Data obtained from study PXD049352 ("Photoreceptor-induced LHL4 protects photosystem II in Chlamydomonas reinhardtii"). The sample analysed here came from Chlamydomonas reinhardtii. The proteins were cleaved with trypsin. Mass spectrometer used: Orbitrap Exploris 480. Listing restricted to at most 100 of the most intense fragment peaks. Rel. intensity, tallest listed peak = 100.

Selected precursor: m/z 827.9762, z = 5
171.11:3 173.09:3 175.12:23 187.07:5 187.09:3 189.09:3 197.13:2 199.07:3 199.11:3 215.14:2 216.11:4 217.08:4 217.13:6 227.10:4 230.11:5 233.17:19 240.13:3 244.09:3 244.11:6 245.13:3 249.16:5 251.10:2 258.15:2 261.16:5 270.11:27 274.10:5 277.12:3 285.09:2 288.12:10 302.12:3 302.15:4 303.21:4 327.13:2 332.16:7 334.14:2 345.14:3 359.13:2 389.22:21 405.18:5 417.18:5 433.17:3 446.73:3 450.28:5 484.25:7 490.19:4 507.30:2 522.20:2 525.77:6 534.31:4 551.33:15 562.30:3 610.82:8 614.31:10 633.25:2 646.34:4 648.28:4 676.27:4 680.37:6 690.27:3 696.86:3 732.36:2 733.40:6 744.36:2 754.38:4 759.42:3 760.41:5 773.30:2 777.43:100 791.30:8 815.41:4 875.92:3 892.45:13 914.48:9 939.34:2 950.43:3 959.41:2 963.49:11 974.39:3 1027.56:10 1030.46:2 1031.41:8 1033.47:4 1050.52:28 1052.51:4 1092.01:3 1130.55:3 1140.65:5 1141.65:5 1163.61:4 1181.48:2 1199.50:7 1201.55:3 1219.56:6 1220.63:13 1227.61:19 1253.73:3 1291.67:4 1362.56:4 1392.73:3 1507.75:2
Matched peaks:
175.12 y1 +R
303.21 y2 +K
450.28 y3 +F
551.33 y4 +T
680.37 y5 +E
777.43 y6 +P
389.22 y6++
892.45 y7 +D
446.73 y7++
963.49 y8 +A
1050.52 y9 +S
525.77 y9++
1163.61 y10 +L
1220.63 y11 +G
610.82 y11++
1291.67 y12 +A
646.34 y12++
696.86 y13++ +T
1507.75 y14 +D
754.38 y14++
875.92 y16++ +GW
1092.01 y20++
261.16 b2 +FL
562.30 b5 +GPF
974.39 b9
217.13 y3-NH3++
534.31 y4-NH3
759.42 y6-H2O
760.41 y6-NH3
233.17 a2
171.11 internal-LG
173.09 internal-TA
187.07 internal-GE
189.09 internal-DT-CO
197.13 internal-LT-H2O
199.07 internal-DT-H2O
199.11 internal-TP
215.14 internal-LT
216.11 internal-GW-CO
217.08 internal-DT
227.10 internal-PE
230.11 internal-TAG
240.13 internal-GLS-H2O
244.11 internal-GW
245.13 internal-PF
258.15 internal-GLS
270.11 internal-PGD
274.10 internal-GDT
277.12 internal-EF
288.12 internal-TGE
302.12 internal-WD
302.15 internal-GPF
332.16 internal-PFS
334.14 internal-GEF
345.14 internal-DTAG
359.13 internal-GWD
417.18 internal-FPGD
433.17 internal-PGDY
490.19 internal-PGDYG
522.20 internal-DYGW
676.27 internal-PGDYGW
Proposed peptides:
#1 FLGPFSEGDTPAYLTGEFPGDYGWDTAGLSADPETFKR and an aluminium ion in place of three protons (+23.958 Da), position not fixed by the fragments (prob. 90%)
Measured neutral mass: 4134.845 Da